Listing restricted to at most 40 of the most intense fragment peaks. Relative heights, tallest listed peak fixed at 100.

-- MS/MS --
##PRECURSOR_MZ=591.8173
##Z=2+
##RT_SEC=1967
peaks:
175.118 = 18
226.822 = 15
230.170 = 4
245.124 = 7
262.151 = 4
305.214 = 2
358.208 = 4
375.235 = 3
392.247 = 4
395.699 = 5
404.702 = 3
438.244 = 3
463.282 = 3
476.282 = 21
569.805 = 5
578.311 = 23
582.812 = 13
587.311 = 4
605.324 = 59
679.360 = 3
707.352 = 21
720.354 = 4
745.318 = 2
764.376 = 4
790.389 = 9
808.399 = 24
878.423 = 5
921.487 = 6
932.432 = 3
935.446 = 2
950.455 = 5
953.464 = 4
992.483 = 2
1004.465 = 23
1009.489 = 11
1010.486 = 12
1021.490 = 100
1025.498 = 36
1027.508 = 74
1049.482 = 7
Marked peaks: {"y1 +R": 175.118, "y2 +S": 262.151, "y3 +L": 375.235, "y4 +T": 476.282, "y5 +E": 605.324, "y6 +D": 720.354, "b1 +[TMTpro]-S": 392.247, "b2 +A": 463.282, "b3 +D": 578.311, "b4 +E": 707.352, "b5 +T": 808.399, "b6 +L": 921.487, "y2-NH3": 245.124, "y3-NH3": 358.208, "y5-H2O": 587.311, "b5-H2O": 790.389, "a4": 679.360, "precursor-H2O²⁺": 582.812, "intact tag": 305.214}
Likeliest peptide: [TMTpro]-SADETLSR - 99%
PTMs: a TMTpro tag on the N-terminus
Share of listed intensity explained: 41%
Cleavages seen: 7 of 7
Observed mass: 1181.620 Da

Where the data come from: Proteins were cut into peptides with trypsin. The measurements were made on Orbitrap Fusion Lumos.